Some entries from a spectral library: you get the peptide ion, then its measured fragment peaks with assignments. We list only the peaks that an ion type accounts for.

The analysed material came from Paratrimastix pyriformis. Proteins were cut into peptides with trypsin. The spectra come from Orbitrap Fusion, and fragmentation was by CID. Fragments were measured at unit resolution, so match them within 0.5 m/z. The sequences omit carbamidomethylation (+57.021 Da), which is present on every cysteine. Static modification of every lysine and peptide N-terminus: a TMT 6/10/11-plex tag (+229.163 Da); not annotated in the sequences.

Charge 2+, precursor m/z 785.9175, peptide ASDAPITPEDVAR
273.30 4 a1
301.31 6 b1
345.32 21 y3
360.26 2 a2
388.24 5 b2
460.29 10 y4
485.19 2 b3-H2O
503.28 100 b3
504.31 3 b3 iso1
574.30 25 b4
575.22 2 b4 iso1
671.28 6 b5
686.34 13 y6
687.21 2 y6 iso1
756.47 6 a6
769.43 4 y7-H2O
776.83 19 parent-H2O++
867.40 5 b7-H2O
885.51 23 b7
900.63 4 y8
997.55 36 y9
1050.53 6 y10-H2O
1068.68 96 y10
1111.74 7 b9
1165.72 2 y11-H2O
1226.72 26 b10
1270.81 10 y12
1396.82 8 b12
Confidence in the match: 0.99

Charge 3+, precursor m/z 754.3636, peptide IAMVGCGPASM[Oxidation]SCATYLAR
246.27 28 y2
359.33 53 y3
414.45 46 b2
459.94 21 b7++
508.45 34 b8++
522.36 65 y4
535.04 20 b9-H2O++
587.29 31 b10++
588.43 70 y10++
623.34 42 y5
644.40 74 b4
645.53 32 b4 iso1
672.58 100 y12++
694.34 24 y6
695.34 31 b12-H2O++
701.15 86 y13++
704.37 24 b12++
809.66 34 y15++
854.43 35 y7
855.46 18 y7 iso1
861.43 99 b6
870.70 59 b15++
918.50 86 b7
941.47 74 y8
952.01 20 b16++
1086.60 53 b9
1087.58 44 b9 iso1
1175.57 28 y10
1176.53 25 y10 iso1
Confidence in the match: 0.99

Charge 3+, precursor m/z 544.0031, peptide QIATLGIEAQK
252.66 3 y2++
288.23 10 y3++
352.67 8 y4++
376.28 70 y1
377.20 9 y1 iso1
407.37 23 b6++
409.32 5 y5++
437.82 5 y6++
463.91 87 b7++
471.36 8 b2
472.33 2 b2 iso1
487.33 7 y2-NH3
504.30 82 y2
505.32 15 y2 iso1
514.28 8 a3
528.39 100 b8++
537.97 11 parent-H2O+++
557.36 2 y3-H2O
558.36 8 y3-NH3
563.95 81 b9++
575.32 48 y3
576.37 9 y3 iso1
627.80 12 b10++ or y10-H2O++
643.33 11 b4
687.34 3 y4-NH3
704.39 25 y4
705.48 3 y4 iso1
756.46 18 b5
757.42 4 b5 iso1
926.68 21 b7
927.86 5 b7 iso1
1055.63 6 b8
1056.65 3 b8 iso1
Confidence in the match: 0.99

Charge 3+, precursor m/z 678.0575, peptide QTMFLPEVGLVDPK
237.33 2 y2++
376.29 3 y1
473.28 62 y2
474.31 17 y2 iso1
588.56 97 b8++
592.06 8 y9++
617.09 99 b9++
687.42 10 y4
723.27 100 b11++
737.34 5 b4
738.43 2 b4 iso1
780.71 10 b12++
800.45 2 y5
801.50 1 y5 iso1
850.45 27 b5
851.64 18 b5 iso1
857.48 5 y6
1076.51 4 b7
1077.48 3 b7 iso1
1175.68 4 b8
1176.69 3 b8 iso1
1232.71 5 b9
1233.71 5 b9 iso1
Confidence in the match: 0.99

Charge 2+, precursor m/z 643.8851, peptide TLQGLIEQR
285.17 2 y2-H2O
286.12 7 y2-NH3
303.28 63 y2 or a1
331.31 12 b1
415.26 3 y3-NH3
432.35 4 y3
444.26 14 b2
528.24 3 y4-NH3
544.29 2 a3
545.28 3 y4
572.36 18 b3
635.03 53 parent-H2O++
658.47 3 y5
715.38 17 y6
742.52 33 b5
825.39 2 y7-H2O
826.35 4 y7-NH3
843.46 18 y7
844.56 2 y7 iso1
855.55 40 b6
956.64 28 y8
984.73 100 b7
1112.66 13 b8
1113.55 2 b8 iso1
Confidence in the match: 0.99